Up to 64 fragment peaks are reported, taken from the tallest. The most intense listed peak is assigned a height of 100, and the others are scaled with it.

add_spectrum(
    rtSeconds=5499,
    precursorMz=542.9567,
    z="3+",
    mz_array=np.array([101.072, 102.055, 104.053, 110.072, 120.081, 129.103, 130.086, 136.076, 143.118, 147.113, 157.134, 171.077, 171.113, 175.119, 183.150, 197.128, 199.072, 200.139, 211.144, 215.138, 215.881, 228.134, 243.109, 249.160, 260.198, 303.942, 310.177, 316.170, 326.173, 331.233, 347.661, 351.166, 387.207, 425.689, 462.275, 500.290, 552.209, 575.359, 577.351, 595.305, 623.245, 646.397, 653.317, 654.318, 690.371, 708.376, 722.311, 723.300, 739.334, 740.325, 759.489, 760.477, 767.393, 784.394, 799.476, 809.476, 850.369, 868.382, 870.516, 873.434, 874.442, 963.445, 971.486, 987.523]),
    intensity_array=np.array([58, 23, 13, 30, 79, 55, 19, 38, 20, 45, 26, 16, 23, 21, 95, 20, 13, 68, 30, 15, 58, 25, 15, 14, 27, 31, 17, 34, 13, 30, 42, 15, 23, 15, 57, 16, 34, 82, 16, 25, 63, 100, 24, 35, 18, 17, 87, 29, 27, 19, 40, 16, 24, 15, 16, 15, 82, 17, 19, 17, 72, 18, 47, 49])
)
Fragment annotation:
ion	m/z
immonium Q	101.072
a1	102.055
immonium M	104.053
immonium H	110.072
y1-H2O	129.103
y1-NH3	130.086
y1	147.113
b2-H2O	199.072
y2	260.198
int ALM	316.170
y3	331.233
int ALMA	387.207
b8-H2O²⁺	425.689
y4	462.275
b5-H2O	552.209
y5	575.359
b6-H2O	623.245
y6	646.397
b7-H2O	722.311
b7	740.325
y7	759.489
b8-H2O	850.369
b8	868.382
y8-NH3	870.516
Possible sequences:
- ESDTHAVQIALMALK - 0.99
Molecular formula: C70H119N19O23S; Calculated monoisotopic mass: 1625.8447 Da; Error: +2.2 ppm; Intensity explained: 46%; Cleavages seen: 8 of 14; Taxon: Mus musculus

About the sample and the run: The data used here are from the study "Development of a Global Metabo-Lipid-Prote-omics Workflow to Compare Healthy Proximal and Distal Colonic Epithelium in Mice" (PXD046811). The sample comes from Mus musculus. Recorded for this sample: genotype: wild type; health: healthy. The enzyme used for digestion was trypsin. Acquisition details: instrument Q Exactive HF-X, fragmentation HCD.